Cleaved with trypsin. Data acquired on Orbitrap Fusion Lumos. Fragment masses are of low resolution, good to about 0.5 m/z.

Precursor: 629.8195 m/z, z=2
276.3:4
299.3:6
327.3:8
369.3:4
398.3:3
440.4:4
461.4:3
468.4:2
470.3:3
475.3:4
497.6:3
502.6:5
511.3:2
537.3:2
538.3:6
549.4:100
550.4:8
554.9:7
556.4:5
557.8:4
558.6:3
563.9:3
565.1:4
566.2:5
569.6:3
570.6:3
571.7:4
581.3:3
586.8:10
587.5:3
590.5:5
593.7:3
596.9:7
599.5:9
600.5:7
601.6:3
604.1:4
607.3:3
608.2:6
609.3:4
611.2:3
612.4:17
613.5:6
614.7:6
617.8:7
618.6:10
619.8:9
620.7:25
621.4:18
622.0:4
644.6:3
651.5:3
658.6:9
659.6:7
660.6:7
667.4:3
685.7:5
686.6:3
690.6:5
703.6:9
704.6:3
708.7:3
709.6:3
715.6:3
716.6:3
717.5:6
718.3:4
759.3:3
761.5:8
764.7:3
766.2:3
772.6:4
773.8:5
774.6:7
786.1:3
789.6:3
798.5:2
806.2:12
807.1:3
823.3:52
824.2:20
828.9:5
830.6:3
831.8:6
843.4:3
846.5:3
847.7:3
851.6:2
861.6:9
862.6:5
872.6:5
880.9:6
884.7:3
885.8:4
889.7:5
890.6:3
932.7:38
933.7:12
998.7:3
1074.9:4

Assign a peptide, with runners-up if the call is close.
1. YYASAIELSGGK [99%]

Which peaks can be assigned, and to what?
y(10) at 932.7; y(10) iso1 at 933.7; y(9) at 861.6; y(7) at 703.6; b(2) at 327.3; y(8) at 774.6; b(5)-H2O at 538.3; a(2) at 299.3; y(6) at 590.5; b(5) at 556.4; y(9) iso1 at 862.6; b(6)-H2O at 651.5; y(7) iso1 at 704.6; b(9) at 998.7; b(3) at 398.3; y(5) at 461.4; b(7) at 798.5

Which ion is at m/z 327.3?
The signal at m/z 327.3 is annotated b(2): the first 2 residues (YY), charge 1+.

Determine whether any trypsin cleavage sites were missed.
Zero.

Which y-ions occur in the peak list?
y5, y6, y7, y8, y9 and y10.